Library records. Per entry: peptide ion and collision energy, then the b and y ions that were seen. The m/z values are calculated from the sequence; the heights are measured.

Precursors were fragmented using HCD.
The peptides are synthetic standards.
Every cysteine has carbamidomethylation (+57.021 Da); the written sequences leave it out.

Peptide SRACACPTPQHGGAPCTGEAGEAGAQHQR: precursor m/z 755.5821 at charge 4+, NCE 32
175.119; 11.4 y1 | 220.622; 5.4 y3++ | 244.140; 1.6 b2 | 273.626; 1.7 b5++ |
303.178; 19.8 y2 | 320.170; 4.5 y5++ | 348.680; 15.0 y6++ | 353.642; 10.6 b6++ |
384.199; 28.7 y7++ | 402.168; 2.2 b7++ | 440.236; 20.2 y3 | 448.720; 7.8 y8++ |
452.692; 18.2 b8++ | 477.231; 24.3 y9++ | 501.218; 2.4 b9++ | 512.750; 28.4 y10++ |
516.898; 4.6 b15+++ | 546.245; 7.0 b5 | 547.246; 3.7 y16+++ | 565.247; 1.9 b10++ |
568.295; 17.5 y4 | 577.271; 6.3 y11++ | 605.782; 5.2 y12++ | 630.947; 13.0 y19+++ |
633.777; 12.8 b11++ | 639.332; 13.9 y5 | 656.305; 4.6 y13++ | 662.288; 7.3 b12++ |
665.945; 5.7 b19+++ | 689.625; 3.8 b20+++ | 690.798; 9.5 b13++ | 696.354; 79.1 y6 |
705.984; 12.7 y21+++ | 706.276; 33.4 b6 | 708.632; 8.5 b21+++ | 726.317; 100.0 b14++ |
767.391; 68.4 y7 | 774.843; 4.6 b15++ | 775.325; 4.8 b23+++ | 784.847; 26.6 y15++ |
820.366; 2.9 y16++ | 848.876; 3.8 y17++ | 854.859; 36.6 b16++ | 877.387; 26.4 y18++ |
896.433; 19.5 y8 | 904.376; 32.4 b8 | 905.383; 35.8 b17++ | 906.384; 16.3 b27+++ |
933.893; 30.1 b18++ | 945.917; 16.7 y19++ | 953.455; 60.6 y9 | 998.415; 47.4 b19++ |
1024.492; 30.5 y10 | 1033.933; 16.3 b20++ | 1058.472; 10.1 y21++ | 1062.444; 10.6 b21++ |
1126.965; 9.3 b22++ | 1129.488; 14.8 b10 | 1153.534; 5.3 y11 | 1210.556; 9.1 y12 |
1266.547; 4.0 b11 | 1290.542; 3.0 b26++ | 1311.604; 4.9 y13 | 1451.627; 6.4 b14

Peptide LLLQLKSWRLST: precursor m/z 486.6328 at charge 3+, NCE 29
120.066; 1.3 y1 | 207.098; 0.8 y2 | 227.175; 16.9 b2 | 320.182; 0.2 y3 |
340.259; 0.8 b3 | 375.201; 0.1 y6++ | 439.248; 2.2 y7++ | 468.318; 1.9 b4 |
476.283; 2.0 y4 | 495.790; 7.1 y8++ | 559.819; 11.2 y9++ | 569.858; 1.0 b9++ |
616.362; 100.0 y10++ | 662.362; 4.5 y5 | 669.916; 0.3 b11++ | 672.904; 41.4 y11++ |
749.394; 16.5 y6 | 877.489; 9.6 y7 | 990.573; 10.3 y8 | 1118.632; 1.3 y9

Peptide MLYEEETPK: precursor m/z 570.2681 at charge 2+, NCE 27
147.113; 1.1 y1 | 244.166; 10.1 y2 | 245.132; 35.2 b2 | 345.213; 5.0 y3 |
408.195; 4.0 b3 | 448.206; 10.0 y7++ | 474.256; 3.0 y4 | 504.748; 2.8 y8++ |
537.238; 1.2 b4 | 603.298; 11.4 y5 | 666.280; 0.4 b5 | 732.341; 23.6 y6 |
795.323; 0.6 b6 | 895.404; 100.0 y7 | 1008.488; 18.6 y8